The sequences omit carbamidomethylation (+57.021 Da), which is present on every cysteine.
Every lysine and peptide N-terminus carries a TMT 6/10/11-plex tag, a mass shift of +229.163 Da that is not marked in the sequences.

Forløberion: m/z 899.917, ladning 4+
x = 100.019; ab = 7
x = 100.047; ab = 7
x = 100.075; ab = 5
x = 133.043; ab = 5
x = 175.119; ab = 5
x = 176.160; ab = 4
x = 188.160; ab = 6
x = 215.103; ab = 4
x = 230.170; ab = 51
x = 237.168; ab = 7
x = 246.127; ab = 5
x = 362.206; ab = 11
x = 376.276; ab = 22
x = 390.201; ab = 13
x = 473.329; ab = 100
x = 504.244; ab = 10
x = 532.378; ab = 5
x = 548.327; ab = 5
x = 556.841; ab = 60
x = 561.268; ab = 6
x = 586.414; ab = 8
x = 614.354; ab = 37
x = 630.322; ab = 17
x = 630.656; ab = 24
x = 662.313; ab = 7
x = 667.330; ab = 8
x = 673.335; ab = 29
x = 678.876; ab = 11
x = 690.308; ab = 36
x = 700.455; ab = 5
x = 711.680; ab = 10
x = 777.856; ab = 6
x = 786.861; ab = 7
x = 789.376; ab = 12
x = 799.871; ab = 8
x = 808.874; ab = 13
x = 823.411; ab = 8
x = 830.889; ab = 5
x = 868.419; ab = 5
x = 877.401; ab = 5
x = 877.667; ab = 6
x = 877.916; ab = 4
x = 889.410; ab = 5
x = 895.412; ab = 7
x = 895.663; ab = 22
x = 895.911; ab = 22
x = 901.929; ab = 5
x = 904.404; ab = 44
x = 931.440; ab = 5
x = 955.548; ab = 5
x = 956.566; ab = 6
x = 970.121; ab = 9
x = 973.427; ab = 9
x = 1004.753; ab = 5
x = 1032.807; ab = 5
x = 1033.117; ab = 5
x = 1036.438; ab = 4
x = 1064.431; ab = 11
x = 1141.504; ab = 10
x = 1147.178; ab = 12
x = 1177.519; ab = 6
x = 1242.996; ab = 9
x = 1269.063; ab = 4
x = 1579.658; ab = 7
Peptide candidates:
1. CNGEVDCITGEDESRCEEDRQQNIPK [firm, 99%]
Mods: only the fixed ones | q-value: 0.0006 | Measured neutral mass: 3595.639 Da
Fragment annotation: immonium C(cam) (133.043); VD internal (215.103); whole tag (230.170); y2++ (237.168); a1 (362.206); y1 (376.276); b1 (390.201); y2 (473.329); b2 (504.244); y7-NH3++ (548.327); y7++ (556.841); b3 (561.268); y3 (586.414); y8++ (614.354); y13+++ (630.322); y13+++ 13C (630.656); a4 (662.313); y14+++ (673.335); y9++ (678.876); b4 (690.308); y4 (700.455); y15+++ (711.680); b5 (789.376); y11++ (823.411); parent-H2O++++ (895.412); parent-NH3++++ (895.663); parent-NH3++++ 13C (895.911); b6 (904.404); y6 (956.566); a7 (1036.438); b7 (1064.431); b8 (1177.519); b19++ (1242.996); b12 (1579.658)

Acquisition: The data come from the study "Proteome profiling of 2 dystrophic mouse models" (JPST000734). The biological material was derived from Mus musculus. The sample: strain: C57BL/6 background; material: tibialis anterior muscle; health: mixed: healthy and Duchenne muscular dystrophy models; time: 16 weeks of age; multiplexed genotypes: wild type, mdx, mdx52 (3 mice each); fraction: IEF fraction 23. Proteolysis: trypsin. Spectra were acquired by HCD fragmentation; the instrument was Q Exactive.